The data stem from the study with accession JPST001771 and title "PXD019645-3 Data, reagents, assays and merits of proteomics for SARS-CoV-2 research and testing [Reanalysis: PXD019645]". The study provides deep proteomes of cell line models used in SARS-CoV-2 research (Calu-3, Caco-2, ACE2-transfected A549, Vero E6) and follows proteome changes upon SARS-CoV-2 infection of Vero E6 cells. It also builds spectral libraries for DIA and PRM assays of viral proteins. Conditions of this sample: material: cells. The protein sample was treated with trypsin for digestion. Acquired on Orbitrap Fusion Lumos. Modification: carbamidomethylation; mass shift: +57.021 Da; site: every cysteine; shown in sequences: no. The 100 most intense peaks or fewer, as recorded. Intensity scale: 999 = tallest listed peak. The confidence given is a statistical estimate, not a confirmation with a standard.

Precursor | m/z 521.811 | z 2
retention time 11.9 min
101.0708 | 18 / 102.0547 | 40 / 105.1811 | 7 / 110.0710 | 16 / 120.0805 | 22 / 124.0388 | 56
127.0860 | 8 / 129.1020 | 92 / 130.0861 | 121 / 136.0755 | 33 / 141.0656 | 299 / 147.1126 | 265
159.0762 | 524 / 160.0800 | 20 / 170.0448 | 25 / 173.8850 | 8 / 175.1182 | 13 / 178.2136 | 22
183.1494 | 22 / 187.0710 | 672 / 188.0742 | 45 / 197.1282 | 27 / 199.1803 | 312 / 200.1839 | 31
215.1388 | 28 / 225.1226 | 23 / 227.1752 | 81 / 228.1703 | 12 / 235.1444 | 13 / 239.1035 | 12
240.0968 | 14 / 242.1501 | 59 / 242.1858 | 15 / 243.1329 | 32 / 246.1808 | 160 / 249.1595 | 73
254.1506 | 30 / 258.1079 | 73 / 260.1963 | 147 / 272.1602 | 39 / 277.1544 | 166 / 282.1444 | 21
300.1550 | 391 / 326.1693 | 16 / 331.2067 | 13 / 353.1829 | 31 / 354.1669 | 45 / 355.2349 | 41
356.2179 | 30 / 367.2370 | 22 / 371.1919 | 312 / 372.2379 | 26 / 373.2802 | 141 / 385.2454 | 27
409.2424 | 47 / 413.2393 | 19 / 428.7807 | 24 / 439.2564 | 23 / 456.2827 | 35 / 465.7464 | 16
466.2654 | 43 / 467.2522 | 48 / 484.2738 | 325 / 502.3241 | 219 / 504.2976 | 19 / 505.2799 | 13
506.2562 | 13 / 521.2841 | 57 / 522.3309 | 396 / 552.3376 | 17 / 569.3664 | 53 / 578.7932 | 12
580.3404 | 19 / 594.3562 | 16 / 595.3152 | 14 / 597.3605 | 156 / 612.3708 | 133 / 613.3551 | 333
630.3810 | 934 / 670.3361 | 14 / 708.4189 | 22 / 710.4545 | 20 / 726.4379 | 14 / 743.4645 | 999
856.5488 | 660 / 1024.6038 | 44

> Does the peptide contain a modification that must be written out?
No modifications to list.

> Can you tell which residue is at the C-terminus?
K, lysine.

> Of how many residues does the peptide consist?
9 amino acid residues.

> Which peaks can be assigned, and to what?
* 101.0708 = immonium Q
* 102.0547 = immonium E
* 129.1020 = y1-H2O
* 130.0861 = y1-NH3
* 147.1126 = y1
* 159.0762 = a2
* 160.0800 = a2 isotope
* 187.0710 = b2
* 188.0742 = b2 isotope
* 199.1803 = int LI-CO
* 200.1839 = int LI-CO isotope
* 215.1388 = int EL-CO
* 225.1226 = int EL-H2O
* 227.1752 = int LI
* 240.0968 = int QE-H2O
* 242.1501 = int IQ
* 242.1858 = y2-H2O
* 243.1329 = int EL
* 258.1079 = int QE
* 260.1963 = y2
* 272.1602 = a3
* 282.1444 = b3-H2O
* 300.1550 = b3
* 353.1829 = int IQE-H2O
* 355.2349 = int LIQ
* 356.2179 = int ELI
* 371.1919 = int IQE
* 372.2379 = y6++
* 373.2802 = y3
* 385.2454 = a4
* 413.2393 = b4
* 428.7807 = y7++
* 484.2738 = int ELIQ
* 502.3241 = y4
* 612.3708 = y5-H2O
* 613.3551 = y5-NH3
* 630.3810 = y5
* 670.3361 = b6
* 726.4379 = y6-NH3
* 743.4645 = y6
* 856.5488 = y7

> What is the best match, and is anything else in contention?
GELIQELIK (0.99)

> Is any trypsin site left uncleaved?
No, none.

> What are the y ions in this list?
y1, y2, y3, y4, y5, y6 and y7.